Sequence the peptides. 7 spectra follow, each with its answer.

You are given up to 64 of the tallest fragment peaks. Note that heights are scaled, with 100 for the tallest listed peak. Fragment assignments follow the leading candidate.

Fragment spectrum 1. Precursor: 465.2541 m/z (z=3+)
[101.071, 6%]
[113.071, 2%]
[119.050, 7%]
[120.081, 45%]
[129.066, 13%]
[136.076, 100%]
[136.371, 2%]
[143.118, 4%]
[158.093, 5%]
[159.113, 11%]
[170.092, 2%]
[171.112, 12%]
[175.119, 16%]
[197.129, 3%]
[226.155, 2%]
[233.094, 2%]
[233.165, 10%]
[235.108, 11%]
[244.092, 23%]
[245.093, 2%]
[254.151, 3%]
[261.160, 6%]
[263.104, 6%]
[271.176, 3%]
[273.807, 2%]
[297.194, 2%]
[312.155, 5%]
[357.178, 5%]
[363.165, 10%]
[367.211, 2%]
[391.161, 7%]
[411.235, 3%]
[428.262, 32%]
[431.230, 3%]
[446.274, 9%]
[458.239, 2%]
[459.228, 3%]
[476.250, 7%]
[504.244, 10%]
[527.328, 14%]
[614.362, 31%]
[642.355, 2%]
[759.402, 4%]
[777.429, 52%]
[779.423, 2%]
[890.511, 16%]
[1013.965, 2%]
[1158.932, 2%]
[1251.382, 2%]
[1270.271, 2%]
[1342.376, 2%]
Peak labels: 175.119 y1 +R; 428.262 y4 +GT[Dehydrated]L; 527.328 y5 +V; 614.362 y6 +S; 777.429 y7 +Y; 890.511 y8 +L; 171.112 b2 +IG; 357.178 b4 +AD; 504.244 b5 +F; 158.093 y1-NH3; 271.176 y2-NH3; 411.235 y4-NH3; 143.118 a2; 476.250 a5; 101.071 int(GA-CO); 129.066 int(GA); 197.129 int(T[Dehydrated]L); 233.165 int(FL-CO); 235.108 int(DF-CO); 244.092 int(GAD); 254.151 int(GT[Dehydrated]L); 261.160 int(FL); 263.104 int(DF); 391.161 int(GADF); 120.081 imm F; 136.076 imm Y
Best candidate: IGADFLYSVGT[Dehydrated]LR [high]
Modifications: dehydration on T11; Formula: C65H100N16O18; Theoretical neutral mass: 1392.7402 Da

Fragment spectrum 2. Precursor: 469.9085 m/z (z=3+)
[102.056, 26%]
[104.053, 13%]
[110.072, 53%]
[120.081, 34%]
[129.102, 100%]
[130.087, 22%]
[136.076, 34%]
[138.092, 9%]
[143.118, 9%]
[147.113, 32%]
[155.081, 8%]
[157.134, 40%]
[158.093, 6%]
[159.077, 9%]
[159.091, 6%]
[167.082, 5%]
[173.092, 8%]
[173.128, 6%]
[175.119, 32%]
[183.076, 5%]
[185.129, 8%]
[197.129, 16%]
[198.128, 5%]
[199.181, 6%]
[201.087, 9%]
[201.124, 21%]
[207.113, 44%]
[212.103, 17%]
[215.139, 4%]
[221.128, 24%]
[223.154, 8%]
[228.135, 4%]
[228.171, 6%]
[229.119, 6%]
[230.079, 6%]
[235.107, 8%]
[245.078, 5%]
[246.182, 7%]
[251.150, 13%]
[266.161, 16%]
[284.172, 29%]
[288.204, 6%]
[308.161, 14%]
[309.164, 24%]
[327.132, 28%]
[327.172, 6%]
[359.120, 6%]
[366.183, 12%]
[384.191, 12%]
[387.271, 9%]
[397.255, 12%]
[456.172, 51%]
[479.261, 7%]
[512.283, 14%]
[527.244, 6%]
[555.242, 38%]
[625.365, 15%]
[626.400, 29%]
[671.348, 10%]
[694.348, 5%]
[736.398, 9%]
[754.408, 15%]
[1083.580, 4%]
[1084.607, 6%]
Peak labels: 147.113 y1 +K; 284.172 y2 +H; 397.255 y3 +L; 512.283 y4 +D; 625.365 y5 +L; 754.408 y6 +E; 212.103 b2 +PN; 327.132 b3 +D; 456.172 b4 +E; 555.242 b5 +V; 129.102 y1-H2O; 130.087 y1-NH3; 266.161 y2-H2O; 736.398 y6-H2O; 527.244 a5; 359.120 int(NDE); 479.261 int(LDLH); 102.056 imm E; 110.072 imm H
Best candidate: PNDEVVELDLHK [very high]
Modifications: none; Formula: C61H98N16O22; Theoretical neutral mass: 1406.7042 Da; Specificity: one end was not made by the enzyme

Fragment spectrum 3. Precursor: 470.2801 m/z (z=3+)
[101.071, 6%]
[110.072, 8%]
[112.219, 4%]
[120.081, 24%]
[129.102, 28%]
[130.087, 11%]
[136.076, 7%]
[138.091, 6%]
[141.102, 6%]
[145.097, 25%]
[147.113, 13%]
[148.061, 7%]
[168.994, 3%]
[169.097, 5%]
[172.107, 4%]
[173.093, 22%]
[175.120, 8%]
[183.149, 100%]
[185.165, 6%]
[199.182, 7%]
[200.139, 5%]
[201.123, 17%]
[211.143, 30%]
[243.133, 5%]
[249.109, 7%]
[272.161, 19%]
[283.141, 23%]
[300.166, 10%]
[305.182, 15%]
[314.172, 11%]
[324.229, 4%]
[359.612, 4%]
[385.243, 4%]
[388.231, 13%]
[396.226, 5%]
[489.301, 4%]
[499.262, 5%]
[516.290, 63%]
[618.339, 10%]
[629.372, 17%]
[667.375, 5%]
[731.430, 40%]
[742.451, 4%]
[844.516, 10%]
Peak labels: 388.231 y3 +AQR[Methyl]; 516.290 y4 +Q; 629.372 y5 +I; 742.451 y6 +L; 173.093 b2 +TA; 272.161 b3 +V; 385.243 b4 +L; 667.375 b7 +PAN; 172.107 y1-NH3; 300.166 y2-NH3; 499.262 y4-NH3; 145.097 a2; 283.141 int(PAN); 396.226 int(LPAN); 101.071 imm Q
Best candidate: TAVLPANLIQAQR[Methyl] [high]
Modifications: methylation on R13; Formula: C62H109N19O18; Theoretical neutral mass: 1407.8198 Da

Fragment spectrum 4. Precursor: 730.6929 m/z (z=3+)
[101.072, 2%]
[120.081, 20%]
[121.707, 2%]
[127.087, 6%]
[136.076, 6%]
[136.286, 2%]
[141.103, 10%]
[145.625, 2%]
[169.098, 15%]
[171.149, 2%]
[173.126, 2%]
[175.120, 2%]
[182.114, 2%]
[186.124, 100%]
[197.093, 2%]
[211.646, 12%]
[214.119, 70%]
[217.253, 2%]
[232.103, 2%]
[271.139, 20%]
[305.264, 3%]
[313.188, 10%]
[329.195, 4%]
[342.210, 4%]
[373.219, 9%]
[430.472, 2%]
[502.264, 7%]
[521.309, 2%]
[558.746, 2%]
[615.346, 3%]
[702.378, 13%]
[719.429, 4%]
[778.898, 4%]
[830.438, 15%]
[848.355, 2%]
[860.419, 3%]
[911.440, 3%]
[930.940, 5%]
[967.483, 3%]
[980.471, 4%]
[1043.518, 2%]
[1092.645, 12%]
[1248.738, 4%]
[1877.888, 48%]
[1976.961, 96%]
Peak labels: 175.120 y1 +R; 373.219 y3 +TP; 502.264 y4 +E; 615.346 y5 +L; 702.378 y6 +S; 830.438 y7 +Q; 860.419 y14^2; 1877.888 y16 +GT; 1976.961 y17 +V; 214.119 b2 +NV; 313.188 b3 +V; 930.940 y16-NH3^2; 980.471 y17-NH3^2; 197.093 b2-NH3; 186.124 a2; 101.072 imm Q; 120.081 imm F; 136.076 imm Y
Best candidate: NVVGTYSIEEFVQSLETPR, carrying a sodium ion in place of a proton (+21.982 Da) at an undetermined site [high]

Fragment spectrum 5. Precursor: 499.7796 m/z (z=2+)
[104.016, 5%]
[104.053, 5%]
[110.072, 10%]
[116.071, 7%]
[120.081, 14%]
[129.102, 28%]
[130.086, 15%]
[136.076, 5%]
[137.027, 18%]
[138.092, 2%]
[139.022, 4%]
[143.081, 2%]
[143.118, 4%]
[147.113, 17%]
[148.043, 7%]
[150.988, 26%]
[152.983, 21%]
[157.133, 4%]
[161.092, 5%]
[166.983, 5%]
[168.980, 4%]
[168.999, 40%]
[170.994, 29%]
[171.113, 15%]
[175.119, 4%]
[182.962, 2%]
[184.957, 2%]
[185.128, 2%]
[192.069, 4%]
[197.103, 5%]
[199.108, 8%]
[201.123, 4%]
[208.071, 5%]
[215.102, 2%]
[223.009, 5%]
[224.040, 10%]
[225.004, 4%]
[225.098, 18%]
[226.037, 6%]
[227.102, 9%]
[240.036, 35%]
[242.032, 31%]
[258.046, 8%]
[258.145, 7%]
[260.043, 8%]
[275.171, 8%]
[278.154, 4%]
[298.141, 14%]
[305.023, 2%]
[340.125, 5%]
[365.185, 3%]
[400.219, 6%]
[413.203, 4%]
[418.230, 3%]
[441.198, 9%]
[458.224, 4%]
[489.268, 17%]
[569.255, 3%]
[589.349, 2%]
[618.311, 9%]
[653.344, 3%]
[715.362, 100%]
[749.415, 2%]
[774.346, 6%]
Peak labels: 147.113 y1 +K; 275.171 y2 +Q; 418.230 y3 +E[Methyl]; 489.268 y4 +A; 618.311 y5 +E; 715.362 y6 +P; 171.113 b2 +LG; 129.102 y1-H2O; 130.086 y1-NH3; 258.145 y2-NH3; 400.219 y3-H2O; 143.118 a2; 298.141 int(PEA); 441.198 int(PEAE[Methyl]); 569.255 int(PEAE[Methyl]Q)
Best candidate: LGIPEAE[Methyl]QK [high]
Modifications: methylation on E7; Formula: C44H75N11O15; Theoretical neutral mass: 997.5444 Da

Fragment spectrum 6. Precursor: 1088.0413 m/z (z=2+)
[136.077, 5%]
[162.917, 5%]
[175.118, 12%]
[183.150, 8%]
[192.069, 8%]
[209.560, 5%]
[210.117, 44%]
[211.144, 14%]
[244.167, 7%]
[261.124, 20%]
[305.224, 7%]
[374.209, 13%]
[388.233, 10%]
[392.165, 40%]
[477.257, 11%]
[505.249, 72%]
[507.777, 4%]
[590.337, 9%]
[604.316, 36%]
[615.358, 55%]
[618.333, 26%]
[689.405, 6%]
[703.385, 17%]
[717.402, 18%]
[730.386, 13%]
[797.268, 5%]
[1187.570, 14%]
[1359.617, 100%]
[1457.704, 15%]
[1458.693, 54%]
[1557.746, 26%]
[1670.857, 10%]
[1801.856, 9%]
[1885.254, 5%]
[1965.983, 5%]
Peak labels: 175.118 y1 +R; 388.233 y3 +NV; 615.358 y6 +GAV; 730.386 y7 +N[Deamidated]; 1187.570 y11; 1359.617 y13 +GD; 1458.693 y14 +V; 1557.746 y15 +V; 211.144 b2 +IP; 374.209 b3 +Y; 505.249 b4 +M; 618.333 b5 +L; 717.402 b6 +V; 183.150 a2; 477.257 a4; 590.337 a5; 689.405 a6; 261.124 int(PY); 392.165 int(PYM); 604.316 int(PYMLV); 703.385 int(PYMLVV); 136.077 imm Y
Best candidate: IPYMLVVGDQEAEN[Deamidated]GAVNVR [very high]
Modifications: deamidation on N14; Formula: C94H151N25O32S; Theoretical neutral mass: 2174.0678 Da

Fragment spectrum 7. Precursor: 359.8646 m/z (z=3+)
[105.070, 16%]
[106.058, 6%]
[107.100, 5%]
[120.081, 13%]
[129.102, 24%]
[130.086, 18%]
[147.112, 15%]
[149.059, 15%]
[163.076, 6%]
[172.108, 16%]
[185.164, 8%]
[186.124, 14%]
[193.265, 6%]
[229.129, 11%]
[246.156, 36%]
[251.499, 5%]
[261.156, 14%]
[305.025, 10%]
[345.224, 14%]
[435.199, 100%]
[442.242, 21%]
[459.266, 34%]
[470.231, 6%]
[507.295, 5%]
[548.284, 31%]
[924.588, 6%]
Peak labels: 246.156 y2 +GR[Methyl]; 345.224 y3 +V; 459.266 y4 +N; 435.199 b3 +RYD; 548.284 b4 +L; 172.108 y1-NH3; 229.129 y2-NH3; 442.242 y4-NH3
Best candidate: RYDLANVGR[Methyl] [high]
Modifications: methylation on R9; Formula: C46H76N16O14; Theoretical neutral mass: 1076.5727 Da

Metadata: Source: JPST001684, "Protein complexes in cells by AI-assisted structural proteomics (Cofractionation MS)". The sample analysed here came from Bacillus subtilis subsp. subtilis str. 168. Proteolytic enzyme: trypsin. Mass spectrometer used: Q Exactive.